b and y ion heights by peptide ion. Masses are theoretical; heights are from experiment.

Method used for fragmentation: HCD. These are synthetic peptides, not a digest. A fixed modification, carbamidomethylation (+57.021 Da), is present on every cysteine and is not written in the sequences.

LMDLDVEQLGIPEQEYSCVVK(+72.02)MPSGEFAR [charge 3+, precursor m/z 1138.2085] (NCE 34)
763.373 <100> y7
894.414 <46> y8
1094.530 <43> y9
1193.598 <28> y10
1453.724 <9> b13
360.159 <9> b3
175.119 <8> y1
393.224 <8> y3
1114.545 <8> b10
1292.667 <8> y11
588.270 <7> b5
944.439 <5> b8
687.338 <5> b6
666.321 <5> y6
1227.629 <4> b11
1057.523 <4> b9
579.289 <4> y5
816.381 <3> b7
245.132 <2> b2
473.243 <2> b4
246.156 <2> y2
382.190 <2> y7++
597.303 <1> y10++

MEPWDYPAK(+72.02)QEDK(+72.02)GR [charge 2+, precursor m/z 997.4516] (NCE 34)
1172.591 <100> y9
1335.654 <28> y10
1450.681 <24> y11
432.257 <18> y3
175.119 <17> y1
1075.538 <12> y8
1004.501 <10> y7
804.385 <9> y6
586.799 <8> y9++
232.140 <7> y2
867.410 <6> y13++
261.090 <6> b2
676.326 <6> y5
1636.760 <6> y12
1733.813 <5> y13
547.283 <5> y4

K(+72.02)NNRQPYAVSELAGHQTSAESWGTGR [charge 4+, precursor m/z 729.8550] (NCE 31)
887.411 <100> y17++
357.188 <76> b5++
713.369 <71> b5
390.210 <65> y4
522.765 <62> b8++
487.246 <44> b7++
1044.522 <43> b8
663.321 <41> y6
1051.480 <40> y10
936.945 <37> y18++
972.464 <31> y19++
973.485 <29> b7
1179.539 <26> y11
779.374 <24> y15++
175.119 <22> y1
950.433 <22> y9
687.313 <22> y13++
722.832 <21> y14++
405.714 <21> b6++
576.289 <20> y5
863.401 <18> y8
572.299 <18> b9++
792.363 <16> y7
1373.619 <14> y13
843.895 <14> y16++
315.166 <13> b2
585.310 <13> b4
1053.996 <12> y20++
333.188 <12> y3
332.164 <11> y6++
1444.656 <9> y14
1143.591 <8> b9
658.803 <8> y12++
1102.522 <8> y21++
933.466 <8> b16++
293.159 <8> b4++
1127.546 <7> b20++
232.140 <7> y2
983.990 <5> b17++
1316.598 <5> y12
1027.506 <4> b18++
1557.740 <3> y15
288.648 <3> y5++
1171.062 <3> b21++
736.878 <3> b12++
868.085 <3> y24+++
772.397 <2> b13++
680.336 <2> b11++
830.070 <2> y23+++
1063.025 <2> b19++
906.099 <2> y25+++
1230.623 <2> b10
615.815 <2> b10++
800.908 <1> b14++
432.204 <1> y8++
703.000 <1> y20+++
1472.749 <1> b12
1737.867 <1> b15
1358.645 <1> y25++

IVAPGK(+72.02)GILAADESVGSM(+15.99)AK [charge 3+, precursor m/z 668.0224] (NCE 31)
824.382 <100> y8
213.160 <60> b2
509.239 <46> y5
638.387 <32> b6
695.339 <27> y7
284.197 <26> b3
608.307 <26> y6
147.113 <22> y1
808.493 <21> b8
1010.446 <17> y10
939.409 <17> y9
348.173 <14> y7++
452.217 <14> y4
365.185 <14> y3
695.409 <13> b7
921.577 <13> b9
218.150 <9> y2
461.292 <6> b9++
1063.651 <5> b11
1307.651 <5> y13
404.750 <5> b8++
532.329 <4> b11++
811.409 <4> y16++
992.614 <4> b10
412.695 <3> y8++
1564.789 <3> y15
438.271 <3> b5
1364.673 <2> y14
496.811 <2> b10++
319.697 <2> b6++
381.250 <1> b4
1394.753 <1> b14
859.935 <1> y17++
1194.567 <1> y12
1081.483 <1> y11
747.414 <1> b15++